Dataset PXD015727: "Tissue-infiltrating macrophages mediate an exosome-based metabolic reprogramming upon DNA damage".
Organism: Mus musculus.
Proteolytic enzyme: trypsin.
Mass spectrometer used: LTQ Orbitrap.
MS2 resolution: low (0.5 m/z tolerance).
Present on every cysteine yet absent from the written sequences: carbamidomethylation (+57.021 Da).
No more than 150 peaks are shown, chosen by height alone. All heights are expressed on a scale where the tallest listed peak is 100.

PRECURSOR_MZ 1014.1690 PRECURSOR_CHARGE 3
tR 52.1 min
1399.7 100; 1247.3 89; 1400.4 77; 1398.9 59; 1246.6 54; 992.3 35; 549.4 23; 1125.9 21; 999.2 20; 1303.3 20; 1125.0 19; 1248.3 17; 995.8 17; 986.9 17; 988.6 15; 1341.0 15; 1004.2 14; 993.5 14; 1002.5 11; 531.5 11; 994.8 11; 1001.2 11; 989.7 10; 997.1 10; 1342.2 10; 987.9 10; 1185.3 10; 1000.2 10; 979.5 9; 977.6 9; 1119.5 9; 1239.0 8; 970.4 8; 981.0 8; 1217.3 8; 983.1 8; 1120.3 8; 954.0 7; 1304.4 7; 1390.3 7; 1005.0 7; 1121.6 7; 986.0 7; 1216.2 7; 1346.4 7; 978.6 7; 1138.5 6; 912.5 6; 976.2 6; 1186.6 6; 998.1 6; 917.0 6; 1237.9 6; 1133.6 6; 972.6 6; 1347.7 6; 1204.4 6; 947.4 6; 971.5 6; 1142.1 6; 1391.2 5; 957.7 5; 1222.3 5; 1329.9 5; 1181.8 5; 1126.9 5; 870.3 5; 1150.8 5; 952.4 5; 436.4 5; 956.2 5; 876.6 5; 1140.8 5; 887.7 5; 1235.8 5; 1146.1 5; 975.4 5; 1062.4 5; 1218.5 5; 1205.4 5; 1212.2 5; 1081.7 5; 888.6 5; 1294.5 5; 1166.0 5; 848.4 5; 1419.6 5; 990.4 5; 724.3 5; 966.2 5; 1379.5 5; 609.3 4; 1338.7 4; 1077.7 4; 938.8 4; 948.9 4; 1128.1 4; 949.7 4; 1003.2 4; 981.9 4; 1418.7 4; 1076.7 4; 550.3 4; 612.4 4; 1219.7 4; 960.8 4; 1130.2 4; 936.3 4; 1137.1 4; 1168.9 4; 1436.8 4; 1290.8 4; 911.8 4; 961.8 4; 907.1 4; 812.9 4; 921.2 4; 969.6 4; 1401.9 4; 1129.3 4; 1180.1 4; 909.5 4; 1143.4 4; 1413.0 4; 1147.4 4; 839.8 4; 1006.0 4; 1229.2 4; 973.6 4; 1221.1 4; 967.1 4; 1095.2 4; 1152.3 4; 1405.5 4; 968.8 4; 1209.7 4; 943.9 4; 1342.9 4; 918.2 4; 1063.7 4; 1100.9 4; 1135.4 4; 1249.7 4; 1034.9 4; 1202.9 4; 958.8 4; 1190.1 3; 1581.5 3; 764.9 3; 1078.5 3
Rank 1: SGYKIPELSQSLDYIQVMTYDLHDPK
Confidence: very high, 99%
Other contenders: none close
Calculated mass: 3039.4899 Da
Precursor mass error: -1.6 ppm
Share of listed intensity explained: 17%
Cleavages seen: 6 of 25
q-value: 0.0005
Order taken from the database: S1-K4, P6-V17, Y20-D24, P25-K26
Peak annotations:
y7: 887.7
y8: 988.6
y9: 1119.5
y21++: 1246.6
y22++: 1303.3
b4: 436.4
b5: 549.4
b24++: 1398.9
y8-H2O: 970.4
b5-H2O: 531.5
b5 iso1: 550.3
y8 iso1: 989.7
y9 iso1: 1120.3